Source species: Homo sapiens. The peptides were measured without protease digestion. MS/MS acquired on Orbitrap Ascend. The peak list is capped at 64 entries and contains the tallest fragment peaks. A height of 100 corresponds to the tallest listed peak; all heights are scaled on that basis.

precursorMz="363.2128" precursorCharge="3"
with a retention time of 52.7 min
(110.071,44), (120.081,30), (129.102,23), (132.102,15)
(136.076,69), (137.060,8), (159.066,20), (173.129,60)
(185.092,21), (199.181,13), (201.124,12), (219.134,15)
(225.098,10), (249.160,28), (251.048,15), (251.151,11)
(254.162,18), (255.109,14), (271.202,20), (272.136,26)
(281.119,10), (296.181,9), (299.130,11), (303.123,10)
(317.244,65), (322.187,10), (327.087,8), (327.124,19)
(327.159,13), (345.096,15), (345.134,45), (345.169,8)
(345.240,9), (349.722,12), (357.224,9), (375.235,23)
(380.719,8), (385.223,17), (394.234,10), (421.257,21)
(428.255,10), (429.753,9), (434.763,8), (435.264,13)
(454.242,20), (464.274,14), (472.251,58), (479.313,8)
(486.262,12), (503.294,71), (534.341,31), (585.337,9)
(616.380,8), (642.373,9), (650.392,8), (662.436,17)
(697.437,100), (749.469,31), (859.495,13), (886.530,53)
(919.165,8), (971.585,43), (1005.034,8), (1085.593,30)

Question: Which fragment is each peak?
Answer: y_1 = 132.102, y_2 = 219.134, y_3 = 375.235, y_4 = 503.294, y_5 = 616.380, b_2 = 272.136, b_3 = 385.223, b_4 = 472.251, b_5 = 585.337, y_2-H2O = 201.124, b_2-NH3 = 255.109, b_4-H2O = 454.242, a_3 = 357.224

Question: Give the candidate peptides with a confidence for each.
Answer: DRISLQRSL
Probability: 99%
Also possible: nothing close